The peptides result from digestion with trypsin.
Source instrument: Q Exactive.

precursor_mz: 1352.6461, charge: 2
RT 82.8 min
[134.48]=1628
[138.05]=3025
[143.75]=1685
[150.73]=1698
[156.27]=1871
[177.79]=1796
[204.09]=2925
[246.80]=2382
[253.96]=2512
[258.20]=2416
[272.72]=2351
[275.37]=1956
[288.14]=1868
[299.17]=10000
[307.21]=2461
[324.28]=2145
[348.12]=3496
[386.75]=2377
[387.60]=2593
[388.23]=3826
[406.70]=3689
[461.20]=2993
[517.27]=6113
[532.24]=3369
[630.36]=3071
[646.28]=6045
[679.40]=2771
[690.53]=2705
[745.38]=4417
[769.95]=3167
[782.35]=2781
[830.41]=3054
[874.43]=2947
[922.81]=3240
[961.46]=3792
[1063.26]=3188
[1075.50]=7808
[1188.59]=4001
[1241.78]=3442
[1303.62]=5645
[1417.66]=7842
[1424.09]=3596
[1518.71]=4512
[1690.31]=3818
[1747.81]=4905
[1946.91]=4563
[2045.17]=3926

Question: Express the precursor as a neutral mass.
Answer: (m/z − 1.00728) × 2 = 2703.278 Da.

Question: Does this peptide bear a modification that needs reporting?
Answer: No, none to report.

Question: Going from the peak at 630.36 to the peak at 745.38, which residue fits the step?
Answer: The spacing of 115.02 matches aspartate (D), whose residue mass is 115.03.

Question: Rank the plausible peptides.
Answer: NAIMTDIAQDITNDLNSEDIENVR (high, 99%)

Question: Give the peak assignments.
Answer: {"y3": 388.23, "y4": 517.27, "y5": 630.36, "y6": 745.38, "y7": 874.43, "y8": 961.46, "y9": 1075.50, "y10": 1188.59, "y11": 1303.62, "y12": 1417.66, "y13": 1518.71, "b3": 299.17, "b6": 646.28, "b8": 830.41, "internal MTD": 348.12, "internal IMTD": 461.20}

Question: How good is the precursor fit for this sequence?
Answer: The calculated m/z equals 1352.6402; accordingly, the error equals +4.4 ppm.

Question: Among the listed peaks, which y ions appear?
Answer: y3, y4, y5, y6, y7, y8, y9, y10, y11, y12 and y13.

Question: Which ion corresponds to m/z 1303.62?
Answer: The peak at m/z 1303.62 is the ion y11, which here means the last 11 residues (DLNSEDIENVR), charge 1+.